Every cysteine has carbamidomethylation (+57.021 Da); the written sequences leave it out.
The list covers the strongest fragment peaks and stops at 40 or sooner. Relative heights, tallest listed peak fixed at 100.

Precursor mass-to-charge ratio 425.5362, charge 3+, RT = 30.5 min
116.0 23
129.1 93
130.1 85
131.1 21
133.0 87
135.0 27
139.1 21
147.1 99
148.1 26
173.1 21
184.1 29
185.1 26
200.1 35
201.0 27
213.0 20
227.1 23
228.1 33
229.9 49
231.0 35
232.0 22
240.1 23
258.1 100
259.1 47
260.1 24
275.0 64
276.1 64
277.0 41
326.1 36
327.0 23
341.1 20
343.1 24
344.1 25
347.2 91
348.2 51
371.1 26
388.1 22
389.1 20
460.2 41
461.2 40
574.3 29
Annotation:
- y(1)-18, 129.1
- y(1), 147.1
- y(2), 276.1
- y(3), 347.2
- y(4) or y(8)^2+, 460.2
Suggested sequence: EEPMNVDLAEK, 98%
Modifications: none
Formula: C53H87N13O21S
Precursor error: +0.6 ppm
Intensity explained: 24%
Backbone bonds with an ion: 3 of 10
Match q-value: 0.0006
Order not fixed by the main ion series: E1-L8

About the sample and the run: Proteins were digested with trypsin. The fragments were produced by HCD. Expect fragment mass errors of up to 0.5 m/z.